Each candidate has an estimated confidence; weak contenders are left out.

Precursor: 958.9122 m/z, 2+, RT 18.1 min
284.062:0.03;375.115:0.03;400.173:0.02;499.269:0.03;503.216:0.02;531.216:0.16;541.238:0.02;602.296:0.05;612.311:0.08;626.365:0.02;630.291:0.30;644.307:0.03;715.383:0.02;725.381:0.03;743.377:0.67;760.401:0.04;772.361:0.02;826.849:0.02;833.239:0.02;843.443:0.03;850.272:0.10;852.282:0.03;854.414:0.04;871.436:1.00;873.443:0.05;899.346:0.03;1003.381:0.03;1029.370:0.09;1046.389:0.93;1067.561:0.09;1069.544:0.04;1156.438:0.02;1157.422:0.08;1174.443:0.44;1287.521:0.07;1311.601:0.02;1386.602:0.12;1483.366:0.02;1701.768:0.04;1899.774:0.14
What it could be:
  MDAGGVVIQPVDEDDGGNE (prob. 0.90)
PTMs: none
Molecular formula: C77H121N21O34S
Mass error: -0.4 ppm
Explained intensity: 85%
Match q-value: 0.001
From protein: HMG box domain-containing protein (swsn-3, Q9BL39)
Peptide ends: one end was not made by the enzyme
Peaks accounted for: 871.44 (b9), 1046.39 (y10), 743.38 (b8), 1174.44 (y11), 630.29 (b7), 531.22 (b6), 1386.60 (y13), 850.27 (y8), 1067.56 (b11), 1029.37 (y10-NH3), 1157.42 (y11-NH3), 1287.52 (y12), 602.30 (a7), 854.41 (b9-NH3), 843.44 (a9), 1156.44 (y11-H2O), 833.24 (y8-NH3), 715.38 (a8), 1311.60 (b13)

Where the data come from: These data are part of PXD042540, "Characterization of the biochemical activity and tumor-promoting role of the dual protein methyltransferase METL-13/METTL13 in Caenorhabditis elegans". Organism(s): Caenorhabditis elegans. The enzyme used for digestion was Glu-C.